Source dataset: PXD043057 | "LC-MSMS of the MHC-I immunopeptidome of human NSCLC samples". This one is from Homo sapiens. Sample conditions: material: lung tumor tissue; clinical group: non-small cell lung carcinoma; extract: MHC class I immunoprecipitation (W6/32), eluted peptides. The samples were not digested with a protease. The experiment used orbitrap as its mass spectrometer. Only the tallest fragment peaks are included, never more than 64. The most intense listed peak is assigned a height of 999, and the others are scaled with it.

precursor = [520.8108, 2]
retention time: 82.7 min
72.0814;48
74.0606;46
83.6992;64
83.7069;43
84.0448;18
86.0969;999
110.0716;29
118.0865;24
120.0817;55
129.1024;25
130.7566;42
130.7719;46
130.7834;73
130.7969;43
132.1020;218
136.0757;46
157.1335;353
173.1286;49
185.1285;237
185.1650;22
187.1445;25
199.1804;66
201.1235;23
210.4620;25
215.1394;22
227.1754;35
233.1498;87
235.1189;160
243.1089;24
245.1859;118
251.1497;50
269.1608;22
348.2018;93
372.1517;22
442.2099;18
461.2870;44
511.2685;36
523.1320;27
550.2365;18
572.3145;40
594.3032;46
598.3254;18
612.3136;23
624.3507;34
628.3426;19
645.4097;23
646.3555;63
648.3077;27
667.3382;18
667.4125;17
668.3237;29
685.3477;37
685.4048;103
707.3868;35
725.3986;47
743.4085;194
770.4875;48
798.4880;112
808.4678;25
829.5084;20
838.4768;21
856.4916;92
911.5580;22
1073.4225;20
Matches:
1. ALLPHLYTL (almost certain, 99%)
Theoretical neutral mass: 1039.6066 Da; Bonds covered: 6 of 8; Protein match: Lysosomal alpha-glucosidase (GAA, P10253); Location: 704-712; Neutral mass: 1039.607 Da; Order not fixed by the main ion series: A1-L2, H5-L6
Annotated peaks:
72.0814;48 (unassigned)
74.0606;46 (immonium T)
83.6992;64 (unassigned)
83.7069;43 (unassigned)
84.0448;18 (unassigned)
86.0969;999 (immonium L/I)
110.0716;29 (immonium H)
118.0865;24 (unassigned)
120.0817;55 (unassigned)
129.1024;25 (unassigned)
130.7566;42 (unassigned)
130.7719;46 (unassigned)
130.7834;73 (unassigned)
130.7969;43 (unassigned)
132.1020;218 (y1)
136.0757;46 (immonium Y)
157.1335;353 (a2)
173.1286;49 (unassigned)
185.1285;237 (b2)
185.1650;22 (unassigned)
187.1445;25 (unassigned)
199.1804;66 (int(LL-CO))
201.1235;23 (unassigned)
210.4620;25 (unassigned)
215.1394;22 (y2-H2O)
227.1754;35 (int(LL))
233.1498;87 (y2)
235.1189;160 (int(PH))
243.1089;24 (unassigned)
245.1859;118 (unassigned)
251.1497;50 (int(HL))
269.1608;22 (unassigned)
348.2018;93 (int(LPH))
372.1517;22 (unassigned)
442.2099;18 (unassigned)
461.2870;44 (int(LLPH))
511.2685;36 (int(PHLY))
523.1320;27 (unassigned)
550.2365;18 (unassigned)
572.3145;40 (unassigned)
594.3032;46 (unassigned)
598.3254;18 (unassigned)
612.3136;23 (int(PHLYT))
624.3507;34 (unassigned)
628.3426;19 (y5-H2O)
645.4097;23 (b6)
646.3555;63 (y5)
648.3077;27 (unassigned)
667.3382;18 (unassigned)
667.4125;17 (unassigned)
668.3237;29 (unassigned)
685.3477;37 (unassigned)
685.4048;103 (unassigned)
707.3868;35 (unassigned)
725.3986;47 (y6-H2O)
743.4085;194 (y6)
770.4875;48 (unassigned)
798.4880;112 (unassigned)
808.4678;25 (b7)
829.5084;20 (unassigned)
838.4768;21 (y7-H2O)
856.4916;92 (y7)
911.5580;22 (unassigned)
1073.4225;20 (unassigned)